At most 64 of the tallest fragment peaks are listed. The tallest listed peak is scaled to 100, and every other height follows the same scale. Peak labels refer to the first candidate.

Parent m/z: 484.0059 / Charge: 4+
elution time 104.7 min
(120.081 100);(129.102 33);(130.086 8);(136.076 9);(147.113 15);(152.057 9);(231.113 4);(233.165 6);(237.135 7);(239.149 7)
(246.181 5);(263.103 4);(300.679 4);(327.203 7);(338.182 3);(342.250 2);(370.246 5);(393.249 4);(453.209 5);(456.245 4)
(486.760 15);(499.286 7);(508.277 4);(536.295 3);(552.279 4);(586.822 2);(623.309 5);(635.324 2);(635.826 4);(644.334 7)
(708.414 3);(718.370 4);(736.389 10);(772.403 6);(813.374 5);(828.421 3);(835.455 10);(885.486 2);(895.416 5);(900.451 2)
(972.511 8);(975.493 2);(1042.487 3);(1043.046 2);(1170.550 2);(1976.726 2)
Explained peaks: 147.113 (y1 +K), 246.181 (y2 +V), 393.249 (y3 +F), 508.277 (y4 +D), 623.309 (y5 +D), 736.389 (y6 +L), 835.455 (y7 +V), 972.511 (y8 +H), 486.760 (y8++), 536.295 (y9++ +V), 586.822 (y10++ +T), 644.334 (y11++ +D), 370.246 (b4), 499.286 (b5 +E), 129.102 (y1-H2O), 130.086 (y1-NH3), 718.370 (y6-H2O), 635.324 (y11-H2O++), 635.826 (y11-NH3++), 239.149 (b3-H2O), 120.081 (b3-H2O++), 342.250 (a4), 237.135 (int. VH), 263.103 (int. FD), 338.182 (int. TVH), 453.209 (int. DTVH)
First choice: AKGLEFDTVHVLDDFVK
Probability correct: 0.99
Lower-ranked matches: nothing close
Theoretical neutral mass: 1931.9993 Da
Mass error: -2.5 ppm
Explained intensity: 77%
Bond coverage: 13 of 16
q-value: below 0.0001
Protein: F-box DNA helicase 1 (FBH1, Q8NFZ0)
Precursor neutral mass: 1931.994 Da

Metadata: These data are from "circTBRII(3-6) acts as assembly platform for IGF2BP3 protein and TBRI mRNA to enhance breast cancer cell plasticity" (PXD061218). Sample organism: Homo sapiens. Experimental condition: strain: MDA-MB-231; material: cell lysate; extract: RNA pull-down with biotinylated antisense probe, on-bead tryptic digest. The digest was prepared with trypsin. Tandem mass spectra were obtained on Orbitrap Exploris 480 by means of HCD fragmentation.